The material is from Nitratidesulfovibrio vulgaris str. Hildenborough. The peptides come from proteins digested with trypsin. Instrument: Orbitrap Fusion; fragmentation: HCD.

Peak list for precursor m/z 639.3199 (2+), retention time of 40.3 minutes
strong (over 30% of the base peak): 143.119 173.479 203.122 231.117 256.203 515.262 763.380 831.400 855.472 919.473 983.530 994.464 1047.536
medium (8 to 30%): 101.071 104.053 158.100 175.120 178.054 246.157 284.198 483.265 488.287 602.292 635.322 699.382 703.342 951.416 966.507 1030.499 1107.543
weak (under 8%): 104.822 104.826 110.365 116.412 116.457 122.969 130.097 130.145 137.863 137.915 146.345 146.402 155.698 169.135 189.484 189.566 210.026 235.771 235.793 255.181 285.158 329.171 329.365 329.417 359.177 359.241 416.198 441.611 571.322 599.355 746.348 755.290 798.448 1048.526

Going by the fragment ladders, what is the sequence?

In neutral form, the 2+ precursor at m/z 639.3199 has a mass of 1276.625 Da.

The y ladder begins at 19.018 (water plus a proton) and is read from the C-terminus:
y1 175.120: +156.102 = R
y2 246.157: +71.037 = A
y3 359.241: +113.084 = L/I
y4 488.287: +129.046 = E
y5 635.322: +147.035 = M(+15.99)
y6 763.380: +128.058 = Q
y? 919.473: +156.093 = a gap that may be R, or G + V (this step gives no order)
y? 1047.536: +128.063 = Q
Remainder from the last y ion to MH+: 230.10 = a gap that may be E + T, or M + V (this step gives no order)

b series (read from the N-terminus; start 1.007, a proton):
b2 231.117: +230.110 = a gap that may be E + T, or M + V (this step gives no order)
b3 359.177: +128.060 = Q
b4 416.198: +57.021 = G
b5 515.262: +99.064 = V

Reading, N- to C-terminus: [230.110 Da]QGVQM[Oxidation]ELAR (unresolved stretches are given as masses). Each L may be isoleucine.

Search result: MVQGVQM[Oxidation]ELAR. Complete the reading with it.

Gap 230.110 -> MV (230.109)
The peptide's calculated mass is 1276.627 Da.

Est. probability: 0.99
Assignments:
101.071	Imm-Q
104.053	Imm-M
175.120	y1
203.122	a2
231.117	b2
246.157	y2
285.158	internal VQG
359.177	b3
359.241	y3
416.198	b4
488.287	y4
515.262	b5
571.322	y5-CH4SO
635.322	y5
699.382	y6-CH4SO
746.348	y6-NH3
763.380	y6
798.448	y7-CH4SO
855.472	y8-CH4SO
919.473	y8
983.530	y9-CH4SO
1030.499	y9-NH3
1047.536	y9